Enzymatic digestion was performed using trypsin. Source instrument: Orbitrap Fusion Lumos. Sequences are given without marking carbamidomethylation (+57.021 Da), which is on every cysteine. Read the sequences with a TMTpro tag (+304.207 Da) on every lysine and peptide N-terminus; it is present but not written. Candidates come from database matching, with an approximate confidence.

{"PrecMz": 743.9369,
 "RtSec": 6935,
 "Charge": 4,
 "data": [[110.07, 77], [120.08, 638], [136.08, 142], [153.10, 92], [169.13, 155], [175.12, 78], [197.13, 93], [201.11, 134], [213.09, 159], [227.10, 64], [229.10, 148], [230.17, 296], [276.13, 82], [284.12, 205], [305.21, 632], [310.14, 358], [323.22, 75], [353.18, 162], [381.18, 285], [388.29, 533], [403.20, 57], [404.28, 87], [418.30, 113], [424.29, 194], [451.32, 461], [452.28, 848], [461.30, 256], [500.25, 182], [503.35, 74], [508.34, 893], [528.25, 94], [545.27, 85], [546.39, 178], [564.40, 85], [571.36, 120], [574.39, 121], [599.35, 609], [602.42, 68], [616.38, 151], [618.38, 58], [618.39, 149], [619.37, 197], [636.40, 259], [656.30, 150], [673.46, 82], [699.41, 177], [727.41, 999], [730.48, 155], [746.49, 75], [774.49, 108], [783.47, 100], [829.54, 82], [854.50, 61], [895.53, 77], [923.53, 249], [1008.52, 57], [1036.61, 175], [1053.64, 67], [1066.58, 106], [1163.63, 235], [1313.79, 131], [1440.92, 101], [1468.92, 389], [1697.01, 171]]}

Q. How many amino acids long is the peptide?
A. 18 residues.

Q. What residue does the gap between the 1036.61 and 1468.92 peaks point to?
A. The spacing comes out at 432.31. That corresponds to lysine (K) with a TMTpro tag, residue mass 432.30.

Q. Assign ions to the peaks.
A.
y1 451.32
y2 508.34
y3 636.40
y4 783.47
y5 854.50
y7 1066.58
y8 1163.63
b1 452.28
b2 599.35
b3 727.41
b5 923.53
b6 1036.61
b7 1468.92
b9 1697.01
y3-18 618.39
y3-17 619.37
b8-18^2 774.49
a1 424.29
a2 571.36
a3 699.41
a5 895.53
a7 1440.92
internal PV-28 169.13
internal PV 197.13
internal PM-28 201.11
internal PD 213.09
internal PM 229.10
internal FQ 276.13
internal PDA 284.12
internal PPD 310.14
internal PPDA 381.18
internal PPDAF 528.25
internal LK 546.39
internal PPDAFQ 656.30
imm(F) 120.08
cleaved tag 305.21

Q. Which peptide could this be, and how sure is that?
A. {"FFQPVLKPMLPPDAFQGK": "99%"}

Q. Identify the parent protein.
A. 2,4-dienoyl-CoA reductase [(3E)-enoyl-CoA-producing], mitochondrial (Decr1, Q9CQ62), residues 43 to 60.

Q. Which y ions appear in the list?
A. y1, y2, y3, y4, y5, y7 and y8.

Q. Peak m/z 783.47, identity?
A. The identity of the m/z 783.47 peak is y4: the last 4 residues (FQGK), charge 1+.